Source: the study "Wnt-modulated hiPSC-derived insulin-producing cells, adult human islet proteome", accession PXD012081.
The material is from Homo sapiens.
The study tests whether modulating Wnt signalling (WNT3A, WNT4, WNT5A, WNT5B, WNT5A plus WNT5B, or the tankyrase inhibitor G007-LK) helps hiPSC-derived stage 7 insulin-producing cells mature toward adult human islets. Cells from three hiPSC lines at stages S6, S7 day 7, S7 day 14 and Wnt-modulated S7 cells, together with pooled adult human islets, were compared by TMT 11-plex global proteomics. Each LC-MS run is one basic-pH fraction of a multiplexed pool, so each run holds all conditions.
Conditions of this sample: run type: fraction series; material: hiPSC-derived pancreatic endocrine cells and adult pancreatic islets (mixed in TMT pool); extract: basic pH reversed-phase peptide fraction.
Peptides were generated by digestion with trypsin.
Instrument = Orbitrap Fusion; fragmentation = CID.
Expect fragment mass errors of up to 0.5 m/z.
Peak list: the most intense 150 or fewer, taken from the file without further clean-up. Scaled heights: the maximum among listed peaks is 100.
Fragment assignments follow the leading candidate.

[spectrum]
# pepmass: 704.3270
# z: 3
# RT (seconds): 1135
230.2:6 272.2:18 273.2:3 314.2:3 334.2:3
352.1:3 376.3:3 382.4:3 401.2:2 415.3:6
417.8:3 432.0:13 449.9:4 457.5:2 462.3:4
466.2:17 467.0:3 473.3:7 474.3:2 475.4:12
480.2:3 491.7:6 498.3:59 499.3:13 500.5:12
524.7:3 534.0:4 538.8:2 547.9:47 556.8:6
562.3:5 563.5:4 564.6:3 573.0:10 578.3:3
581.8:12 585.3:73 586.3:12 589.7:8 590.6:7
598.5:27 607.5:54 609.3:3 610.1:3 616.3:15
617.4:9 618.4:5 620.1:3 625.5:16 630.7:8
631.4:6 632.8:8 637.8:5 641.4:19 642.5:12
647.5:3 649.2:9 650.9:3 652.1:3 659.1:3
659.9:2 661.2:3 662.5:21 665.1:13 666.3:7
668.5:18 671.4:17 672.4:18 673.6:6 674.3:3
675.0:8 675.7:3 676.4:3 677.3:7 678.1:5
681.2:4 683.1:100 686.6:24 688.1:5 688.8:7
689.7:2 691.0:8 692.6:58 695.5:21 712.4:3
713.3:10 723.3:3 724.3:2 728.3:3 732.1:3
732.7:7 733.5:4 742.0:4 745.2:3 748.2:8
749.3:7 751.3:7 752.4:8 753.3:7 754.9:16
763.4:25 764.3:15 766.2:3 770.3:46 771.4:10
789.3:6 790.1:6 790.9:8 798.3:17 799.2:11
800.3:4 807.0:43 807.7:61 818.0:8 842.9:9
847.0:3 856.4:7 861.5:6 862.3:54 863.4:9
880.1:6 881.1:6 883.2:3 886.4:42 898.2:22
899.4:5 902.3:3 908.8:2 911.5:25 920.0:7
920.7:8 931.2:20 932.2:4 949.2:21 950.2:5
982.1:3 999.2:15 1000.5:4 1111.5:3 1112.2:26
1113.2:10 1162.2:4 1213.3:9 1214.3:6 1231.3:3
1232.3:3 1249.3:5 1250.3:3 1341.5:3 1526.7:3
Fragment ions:
y2 272.2
y3 401.2
b8++ 475.4
y4 498.3
y4 iso1 499.3
b9-H2O++ 547.9
y10++ 581.8
y5 585.3
y5 iso1 586.3
b10-H2O++ 598.5
b10++ 607.5
y11-H2O++ 616.3
y11++ 625.5
b4 649.2
b11-H2O++ 662.5
b11++ 671.4
y12++ 675.0
y6 713.3
b13-H2O++ 754.9
b6 763.4
b6 iso1 764.3
y7 770.3
y7 iso1 771.4
b14-H2O++ 798.3
b14++ 807.7
y16++ 818.0
b7 862.3
b7 iso1 863.4
y8 898.2
y8 iso1 899.4
b16-H2O++ 911.5
b8-H2O 931.2
b8-H2O iso1 932.2
b8 949.2
b8 iso1 950.2
b10 1213.3
b10 iso1 1214.3
b11 1341.5
b13 1526.7
Likeliest peptide: (+229.16)-C(+57.02)SGDGGVSYTQGQSPEPR 99%
Formula: C83[13C]4H136N25[15N]O33S; Monoisotopic mass: 2109.9588 Da; Precursor mass error: +0.2 ppm; Bond coverage: 12 of 17; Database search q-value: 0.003; Taxon: Homo sapiens; Precursor neutral mass: 2109.959 Da; Cleavage: one end was not made by the enzyme; Order not fixed by the main ion series: C1-S2, G3-D4, Y9-T10, P17-R18